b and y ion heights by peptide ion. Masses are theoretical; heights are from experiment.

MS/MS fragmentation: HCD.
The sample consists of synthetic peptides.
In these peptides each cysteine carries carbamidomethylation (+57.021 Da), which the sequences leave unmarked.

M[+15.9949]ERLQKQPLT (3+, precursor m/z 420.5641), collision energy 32
930.483,11[b7]  802.424,29[b6]  674.329,33[b5]  586.356,9[y5]  570.813,4[b9 2+]  556.825,20[y9 2+]  546.270,9[b4]  514.271,29[b8 2+]  492.303,9[y8 2+]  465.745,57[b7 2+]
458.261,7[y4]  433.186,9[b3]  401.716,11[b6 2+]  337.668,4[b5 2+]  330.202,23[y3]  233.150,9[y2]  120.066,100[y1]

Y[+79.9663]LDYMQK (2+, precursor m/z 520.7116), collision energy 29
797.386,18[y6]  684.302,100[y5]  635.211,3[b4]  569.275,27[y4]  472.148,10[b3]  406.212,23[y3]  357.121,34[b2]  275.171,16[y2]  147.113,21[y1]

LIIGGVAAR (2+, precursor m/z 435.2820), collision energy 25
756.473,3[y8]  643.389,100[y7]  530.305,52[y6]  473.283,11[y5]  416.262,1[y4]  378.740,1[y8 2+]  340.259,2[b3]  322.198,11[y7 2+]  317.193,3[y3]  227.175,36[b2]
175.119,2[y1]

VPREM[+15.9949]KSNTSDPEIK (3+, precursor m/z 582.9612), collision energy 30
1261.584,2[b11]  990.474,4[y9]  903.442,6[y8]  824.404,7[y14 2+]  800.885,8[b14 2+]  789.399,8[y7]  757.403,5[b6]  744.343,43[b13 2+]  688.351,10[y6]  679.822,2[b12 2+]
633.306,2[y11 2+]  631.296,100[b11 2+]  629.308,4[b5]  601.319,4[y5]  573.782,3[b10 2+]  559.788,2[y10 2+]  530.266,4[b9 2+]  486.292,88[y4]  482.272,4[b4]  479.742,5[b8 2+]
422.721,7[b7 2+]  389.239,1[y3]  379.205,5[b6 2+]  353.230,1[b3]  260.197,45[y2]  147.113,20[y1]

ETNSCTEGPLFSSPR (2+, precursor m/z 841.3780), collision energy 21
1451.658,1[y13]  1410.584,4[b13]  1337.615,12[y12]  1323.552,8[b12]  1250.583,23[y11]  1236.520,16[b11]  1090.553,43[y10]  1089.452,12[b10]  989.505,40[y9]  879.315,10[b8]
860.462,100[y8]  822.293,20[b7]  803.441,42[y7]  776.857,5[y14 2+]  726.333,22[y13 2+]  706.388,1[y6]  693.251,6[b6]  669.311,5[y12 2+]  625.795,6[y11 2+]  593.304,43[y5]
592.203,10[b5]  446.236,62[y4]  432.173,10[b4]  359.204,40[y3]  345.140,6[b3]  272.172,30[y2]  231.098,3[b2]  175.119,1[y1]

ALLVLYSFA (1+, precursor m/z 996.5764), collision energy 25
907.529,11[b8]  760.460,28[b7]  699.371,6[y6]  673.428,47[b6]  600.303,20[y5]  510.365,78[b5]  487.219,15[y4]  397.281,100[b4]  324.155,14[y3]  298.213,47[b3]
237.123,5[y2]  185.128,4[b2]

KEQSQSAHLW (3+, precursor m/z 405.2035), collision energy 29
759.363,5[b7]  741.368,7[y6]  613.309,100[y5]  601.294,8[b5]  526.277,32[y4]  505.257,3[b9 2+]  473.235,41[b4]  455.240,77[y3]  448.715,7[b8 2+]  386.203,80[b3]
344.667,3[b6 2+]  318.181,23[y2]  307.158,8[y5 2+]  258.145,19[b2]  237.121,3[b4 2+]  205.097,44[y1]  193.605,6[b3 2+]

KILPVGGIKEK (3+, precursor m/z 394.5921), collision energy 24
827.499,20[y8]  778.519,1[b8]  730.446,11[y7]  665.434,6[b7]  631.377,100[y6]  608.413,2[b6]  574.356,15[y5]  551.392,6[b5]  527.337,25[y10 2+]  518.332,7[b10 2+]
517.334,5[y4]  470.795,57[y9 2+]  452.323,51[b4]  414.253,73[y8 2+]  404.250,13[y3]  365.727,2[y7 2+]  355.270,33[b3]  316.192,26[y6 2+]  304.710,2[b6 2+]  287.682,10[y5 2+]
276.199,2[b5 2+]  276.155,3[y2]  259.171,1[y4 2+]  242.186,3[b2]  226.665,5[b4 2+]  147.113,6[y1]

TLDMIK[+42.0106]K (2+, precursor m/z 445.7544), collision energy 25
789.454,6[y6]  676.370,100[y5]  561.343,12[y4]  430.302,6[y3]  395.231,3[y6 2+]  330.166,7[b3]  317.218,10[y2]  215.139,24[b2]  147.113,2[y1]

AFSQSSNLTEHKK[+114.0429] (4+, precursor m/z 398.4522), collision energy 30
1157.591,3[y9]  983.527,5[y7]  869.484,19[y6]  756.400,100[y5]  686.844,6[y11 2+]  655.352,43[y4]  579.299,40[y9 2+]  535.783,28[y8 2+]  526.310,82[y3]  521.235,8[b5]
492.267,35[y7 2+]  435.246,42[y6 2+]  434.203,9[b4]  389.251,63[y2]  378.704,60[y5 2+]  328.180,11[y4 2+]  306.145,20[b3]  263.658,10[y3 2+]  261.156,32[y1]  219.113,81[b2]

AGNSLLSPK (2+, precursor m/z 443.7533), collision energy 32
815.462,27[y8]  758.441,20[y7]  644.398,41[y6]  557.366,29[y5]  444.282,44[y4]  443.225,2[b5]  331.198,84[y3]  330.141,8[b4]  244.166,100[y2]  243.109,11[b3]
147.113,16[y1]  129.066,31[b2]

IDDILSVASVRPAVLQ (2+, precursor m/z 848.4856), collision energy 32
1549.895,5[b15]  1436.811,9[b14]  1352.826,4[y13]  1239.742,46[y12]  1169.652,14[b11]  1126.658,83[y11]  1039.626,31[y10]  940.557,96[y9]  869.520,48[y8]  782.488,15[y7]
683.420,28[y6]  657.345,4[b6]  570.313,4[b5]  527.319,10[y5]  457.229,36[b4]  344.145,100[b3]  260.160,12[y2]  229.118,14[b2]  147.076,18[y1]

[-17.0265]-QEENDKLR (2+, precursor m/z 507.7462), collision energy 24
840.373,33[b7]  774.410,13[y6]  645.368,41[y5]  599.194,35[b5]  531.325,51[y4]  416.298,100[y3]  387.709,82[y6 2+]  370.124,21[b3]  323.188,72[y5 2+]  288.203,68[y2]
241.082,41[b2]  175.119,78[y1]

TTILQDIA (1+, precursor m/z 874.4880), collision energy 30
672.356,49[b6]  557.329,15[b5]  446.225,19[y4]  429.271,62[b4]  316.187,100[b3]  203.103,43[b2]